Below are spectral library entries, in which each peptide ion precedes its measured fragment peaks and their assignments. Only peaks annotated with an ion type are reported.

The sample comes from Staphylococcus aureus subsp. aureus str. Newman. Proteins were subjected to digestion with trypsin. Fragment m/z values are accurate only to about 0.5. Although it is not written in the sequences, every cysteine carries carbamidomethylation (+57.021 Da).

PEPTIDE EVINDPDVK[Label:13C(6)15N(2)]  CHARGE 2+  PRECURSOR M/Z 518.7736
201.09	2	a(2)
211.15	3	b(2)-H2O
254.15	3	y(2)
324.13	8	b(3)-H2O
404.63	26	y(7)^2
438.32	8	b(4)-H2O
466.26	19	y(4)
509.50	100	p-H2O^2
553.26	11	b(5)-H2O
581.40	20	y(5)
678.35	6	y(6)-NH3
695.41	30	y(6)
783.52	2	b(7)
791.54	3	y(7)-NH3
808.48	17	y(7)
864.49	11	b(8)-H2O
Certainty: 0.99

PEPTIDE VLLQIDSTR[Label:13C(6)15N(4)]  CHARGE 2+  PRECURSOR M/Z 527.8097
185.10	21	y(1) or a(2)
213.09	26	b(2)
286.19	3	y(2)
326.21	15	b(3)
373.20	9	y(3)
421.67	66	y(7)^2
454.36	18	b(4)
488.28	38	y(4)
518.80	100	p-H2O^2
567.42	19	b(5)
601.31	67	y(5)
665.50	3	b(6)-NH3
682.55	8	b(6)
729.44	67	y(6)
825.54	3	y(7)-NH3
842.50	98	y(7)
Certainty: 0.99